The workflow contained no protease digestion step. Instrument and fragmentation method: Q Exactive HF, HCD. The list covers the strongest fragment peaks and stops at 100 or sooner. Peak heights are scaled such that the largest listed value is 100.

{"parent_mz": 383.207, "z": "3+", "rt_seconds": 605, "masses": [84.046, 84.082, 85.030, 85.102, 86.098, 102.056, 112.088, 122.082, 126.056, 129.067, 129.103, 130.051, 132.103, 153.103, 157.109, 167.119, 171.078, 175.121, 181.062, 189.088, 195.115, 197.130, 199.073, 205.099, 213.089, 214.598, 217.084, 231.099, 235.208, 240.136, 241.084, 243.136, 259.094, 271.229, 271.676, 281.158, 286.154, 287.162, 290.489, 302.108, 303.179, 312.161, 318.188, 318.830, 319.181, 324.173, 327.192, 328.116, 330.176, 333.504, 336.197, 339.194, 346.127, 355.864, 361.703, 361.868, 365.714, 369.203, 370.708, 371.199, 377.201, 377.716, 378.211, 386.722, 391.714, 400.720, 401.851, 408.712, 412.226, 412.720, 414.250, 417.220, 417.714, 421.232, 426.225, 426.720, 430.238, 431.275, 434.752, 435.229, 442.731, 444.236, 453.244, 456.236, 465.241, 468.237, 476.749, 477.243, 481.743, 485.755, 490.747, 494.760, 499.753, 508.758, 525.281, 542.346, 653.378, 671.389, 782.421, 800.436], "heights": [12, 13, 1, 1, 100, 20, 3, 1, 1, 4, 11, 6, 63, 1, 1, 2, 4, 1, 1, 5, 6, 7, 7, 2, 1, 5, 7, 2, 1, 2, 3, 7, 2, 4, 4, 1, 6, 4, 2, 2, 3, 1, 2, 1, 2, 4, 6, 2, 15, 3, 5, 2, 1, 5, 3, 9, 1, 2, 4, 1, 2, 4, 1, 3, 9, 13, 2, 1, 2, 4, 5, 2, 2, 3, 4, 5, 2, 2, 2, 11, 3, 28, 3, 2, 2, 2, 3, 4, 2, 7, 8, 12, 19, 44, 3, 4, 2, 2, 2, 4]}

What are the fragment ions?
86.098 (imm(L/I)); 132.103 (y1); 508.758 (b8^2); 444.236 (b7^2); 102.056 (imm(E)); 499.753 (b8-18^2); 400.720 (b6^2); 84.082 (imm(K-17)); 84.046 (imm(E-18)); 435.229 (b7-18^2); 391.714 (b6-18^2); 217.084 (int. ES); 243.136 (y2-18); 199.073 (int. ES-18); 286.154 (b2); 327.192 (b5-18^2); 189.088 (int. ES-28); 414.250 (b3); 336.197 (b5^2); 271.676 (b4^2); 542.346 (b4); 800.436 (b6); 241.084 (int. EE-18); 112.088 (imm(R-17)); 653.378 (b5-18); 328.116 (int. EES-18); 671.389 (b5); 259.094 (int. EE); 231.099 (int. EE-28); 377.201 (precursor-18^3); 782.421 (b6-18); 346.127 (int. EES)

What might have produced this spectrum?
REKKEESEL
Chance of being right: 0.99
Other candidates: n/a

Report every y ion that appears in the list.
y1.